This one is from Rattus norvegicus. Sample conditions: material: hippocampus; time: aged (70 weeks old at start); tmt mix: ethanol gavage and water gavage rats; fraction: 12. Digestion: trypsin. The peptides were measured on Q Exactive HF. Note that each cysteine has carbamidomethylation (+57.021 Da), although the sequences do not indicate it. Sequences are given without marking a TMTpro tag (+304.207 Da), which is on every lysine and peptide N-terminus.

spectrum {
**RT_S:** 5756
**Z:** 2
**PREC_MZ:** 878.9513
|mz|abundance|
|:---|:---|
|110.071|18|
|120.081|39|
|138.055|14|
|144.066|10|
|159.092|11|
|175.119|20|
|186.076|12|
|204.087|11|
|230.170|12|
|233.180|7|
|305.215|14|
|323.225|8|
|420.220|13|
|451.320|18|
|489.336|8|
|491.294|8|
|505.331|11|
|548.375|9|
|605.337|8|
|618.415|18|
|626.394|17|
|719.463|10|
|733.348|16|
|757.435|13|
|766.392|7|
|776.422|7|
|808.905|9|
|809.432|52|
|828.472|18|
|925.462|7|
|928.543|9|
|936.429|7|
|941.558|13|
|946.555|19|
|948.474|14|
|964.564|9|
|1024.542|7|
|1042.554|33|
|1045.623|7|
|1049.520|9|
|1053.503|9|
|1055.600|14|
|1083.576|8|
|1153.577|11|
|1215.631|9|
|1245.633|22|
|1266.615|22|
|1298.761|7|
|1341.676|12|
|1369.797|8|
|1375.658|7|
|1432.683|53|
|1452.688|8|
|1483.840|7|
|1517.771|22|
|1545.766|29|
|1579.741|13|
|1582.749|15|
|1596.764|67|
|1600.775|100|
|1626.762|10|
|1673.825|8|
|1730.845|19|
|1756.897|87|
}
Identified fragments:
y1 +R	175.12
y6	809.43
y8 +ED	1053.50
y10 +NV	1266.62
b1 +W	491.29
b2 +N	605.34
b5 +VED	948.47
b6 +T	1049.52
b9-NH3	1452.69
parent	1756.90
imm F	120.08
imm W	159.09
whole tag	305.22
Candidate: WNVEDTFSWLR
P(correct): 0.99
Mass error: -1.4 ppm | Backbone bonds with an ion: 6 of 10 | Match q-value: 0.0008 | Taxon: Rattus norvegicus | Measured neutral mass: 1755.888 Da | Order not fixed by the main ion series: E4-D5, F7-L10